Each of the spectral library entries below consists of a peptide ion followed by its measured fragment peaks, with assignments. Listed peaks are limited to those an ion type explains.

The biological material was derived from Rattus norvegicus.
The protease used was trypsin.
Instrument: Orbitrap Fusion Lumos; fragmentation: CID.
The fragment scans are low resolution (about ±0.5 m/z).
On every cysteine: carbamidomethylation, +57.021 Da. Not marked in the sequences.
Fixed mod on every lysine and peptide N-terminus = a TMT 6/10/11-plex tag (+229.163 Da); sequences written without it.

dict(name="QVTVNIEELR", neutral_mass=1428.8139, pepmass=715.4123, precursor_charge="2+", peaks={288.24: (488, "y2"), 358.23: (402, "b1"), 417.23: (191, "y3"), 457.22: (237, "b2"), 558.41: (150, "b3"), 657.41: (210, "b4"), 706.61: (828, "precursor-H2O 2+"), 771.43: (328, "b5"), 773.38: (222, "y6"), 872.41: (143, "y7"), 884.54: (380, "b6"), 973.56: (488, "y8"), 1013.62: (477, "b7"), 1072.66: (725, "y9"), 1142.65: (1000, "b8"), 1255.67: (233, "b9")})
Estimated probability: 99%

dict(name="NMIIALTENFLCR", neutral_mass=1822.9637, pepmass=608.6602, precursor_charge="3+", peaks={335.19: (317, "y2"), 443.36: (378, "b6 2+"), 448.28: (264, "y3"), 484.79: (143, "b7-H2O 2+"), 493.92: (376, "b7 2+"), 602.67: (714, "precursor-H2O 3+"), 688.91: (990, "b10 2+"), 701.34: (157, "b4"), 709.30: (302, "y5"), 745.56: (1000, "b11 2+"), 772.47: (247, "b5"), 825.61: (182, "b12 2+"), 838.33: (229, "y6"), 885.54: (222, "b6"), 939.38: (176, "y7")})
Estimated probability: 99%